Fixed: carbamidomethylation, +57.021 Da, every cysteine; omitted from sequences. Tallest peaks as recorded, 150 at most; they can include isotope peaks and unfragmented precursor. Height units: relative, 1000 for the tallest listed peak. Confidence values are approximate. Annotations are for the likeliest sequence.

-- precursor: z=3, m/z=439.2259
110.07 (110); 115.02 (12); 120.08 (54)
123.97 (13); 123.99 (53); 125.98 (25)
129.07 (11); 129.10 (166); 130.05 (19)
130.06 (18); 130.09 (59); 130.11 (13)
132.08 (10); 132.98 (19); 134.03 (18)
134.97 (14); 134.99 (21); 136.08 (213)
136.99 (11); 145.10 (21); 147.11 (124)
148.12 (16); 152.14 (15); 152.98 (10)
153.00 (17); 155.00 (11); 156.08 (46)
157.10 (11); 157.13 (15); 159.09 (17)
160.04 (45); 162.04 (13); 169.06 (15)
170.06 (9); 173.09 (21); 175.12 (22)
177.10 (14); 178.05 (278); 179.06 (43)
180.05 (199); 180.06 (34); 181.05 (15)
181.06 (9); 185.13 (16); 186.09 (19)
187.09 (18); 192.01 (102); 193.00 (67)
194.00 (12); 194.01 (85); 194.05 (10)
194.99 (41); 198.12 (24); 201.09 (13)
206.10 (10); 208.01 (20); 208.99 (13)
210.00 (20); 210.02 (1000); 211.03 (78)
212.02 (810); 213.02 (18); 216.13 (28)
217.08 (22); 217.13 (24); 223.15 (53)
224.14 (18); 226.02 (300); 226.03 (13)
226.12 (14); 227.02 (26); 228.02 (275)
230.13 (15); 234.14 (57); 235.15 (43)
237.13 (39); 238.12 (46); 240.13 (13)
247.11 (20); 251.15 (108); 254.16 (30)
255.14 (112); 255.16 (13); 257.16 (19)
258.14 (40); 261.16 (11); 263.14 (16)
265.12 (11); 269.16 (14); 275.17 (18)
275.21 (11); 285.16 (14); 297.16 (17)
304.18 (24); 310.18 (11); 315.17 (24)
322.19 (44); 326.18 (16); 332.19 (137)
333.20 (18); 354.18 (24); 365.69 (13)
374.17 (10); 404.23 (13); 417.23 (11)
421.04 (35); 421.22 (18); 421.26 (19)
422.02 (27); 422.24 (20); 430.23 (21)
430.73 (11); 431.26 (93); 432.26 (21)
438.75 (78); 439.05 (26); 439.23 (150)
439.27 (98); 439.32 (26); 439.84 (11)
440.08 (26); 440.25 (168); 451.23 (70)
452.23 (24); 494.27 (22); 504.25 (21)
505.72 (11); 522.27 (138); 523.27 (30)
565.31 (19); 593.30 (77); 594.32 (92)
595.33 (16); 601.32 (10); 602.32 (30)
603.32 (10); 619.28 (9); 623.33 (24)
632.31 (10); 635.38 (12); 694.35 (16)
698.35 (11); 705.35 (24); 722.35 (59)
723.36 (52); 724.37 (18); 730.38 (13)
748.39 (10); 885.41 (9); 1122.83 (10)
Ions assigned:
y1: 147.11
y2: 275.17
y3: 332.19
y4: 431.26
y4++: 216.13
y5: 594.32
y6: 723.36
b2: 251.15
b3: 322.19
b4: 451.23
b4++: 226.12
b5: 522.27
b6: 593.30
b6++: 297.16
b7: 722.35
b8: 885.41
y1-H2O: 129.10
y1-NH3: 130.09
y2-H2O: 257.16
y2-NH3: 258.14
y3-NH3: 315.17
y6-H2O: 705.35
b3-H2O: 304.18
b5-H2O: 504.25
a2: 223.15
a5: 494.27
a6: 565.31
a7: 694.35
internal VGQ: 285.16
immonium H: 110.07
immonium Y: 136.08
y1 isotope: 148.12
y3 isotope: 333.20
y4 isotope: 432.26
b4 isotope: 452.23
b5 isotope: 523.27
y5 isotope: 595.33
y6 isotope: 724.37
Sequence: HLAEAAEYVGQK
How sure: firm
PTMs: none | Monoisotopic mass: 1314.6568 Da | Explained intensity: 26% | Bond coverage: 10 of 11 | Measured neutral mass: 1314.656 Da

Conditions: Sample conditions: organism: Glycine max; material: soybean protein isolate; extract: alkaline extraction, acid precipitation, soluble at pH 7.2, ultrafiltration 3 kDa. Digested with trypsin. How were the spectra acquired? On Orbitrap Exploris 480, using HCD.